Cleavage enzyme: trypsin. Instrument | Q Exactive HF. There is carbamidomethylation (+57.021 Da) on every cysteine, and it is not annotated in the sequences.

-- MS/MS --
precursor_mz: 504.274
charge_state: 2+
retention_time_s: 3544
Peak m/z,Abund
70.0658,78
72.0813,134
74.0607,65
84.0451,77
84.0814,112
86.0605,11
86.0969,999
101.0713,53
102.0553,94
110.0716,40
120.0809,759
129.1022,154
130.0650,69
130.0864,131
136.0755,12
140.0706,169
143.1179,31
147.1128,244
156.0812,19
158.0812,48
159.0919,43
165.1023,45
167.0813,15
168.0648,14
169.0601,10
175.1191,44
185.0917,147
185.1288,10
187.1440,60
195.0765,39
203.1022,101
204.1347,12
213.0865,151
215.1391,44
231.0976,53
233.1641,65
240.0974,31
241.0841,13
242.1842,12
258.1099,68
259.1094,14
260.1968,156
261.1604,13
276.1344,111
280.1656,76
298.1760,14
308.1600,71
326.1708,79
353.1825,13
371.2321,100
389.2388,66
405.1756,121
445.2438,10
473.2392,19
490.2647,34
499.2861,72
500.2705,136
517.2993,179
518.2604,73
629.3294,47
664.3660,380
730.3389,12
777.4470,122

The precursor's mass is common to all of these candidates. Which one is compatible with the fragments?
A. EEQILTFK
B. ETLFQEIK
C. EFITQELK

B (ETLFQEIK).

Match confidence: 99%
Fragment annotation: 86.0969 [Imm-L/I], 120.0809 [Imm-F], 664.3660 [y5], 147.1128 [y1], 517.2993 [y4], 260.1968 [y2], 129.1022 [y1-H2O], 213.0865 [b2-H2O], 500.2705 [y4-NH3], 130.0864 [y1-NH3], 777.4470 [y6], 405.1756 [internal FQE], 84.0814 [Imm-K-NH3], 276.1344 [internal FQ], 203.1022 [a2], 371.2321 [y3-H2O], 102.0553 [a1], 326.1708 [b3-H2O], 84.0451 [Imm-E-H2O], 518.2604 [internal LFQE], 499.2861 [y4-H2O], 258.1099 [internal QE], 389.2388 [y3], 233.1641 [internal LF-CO], 74.0607 [Imm-T], 187.1440 [internal TL-CO], 231.0976 [b2], 101.0713 [Imm-Q], 215.1391 [internal TL], 490.2647 [internal TLFQ], 240.0974 [internal QE-H2O], 473.2392 [b4-H2O], 261.1604 [internal LF], 730.3389 [b6-H2O], 242.1842 [y2-H2O]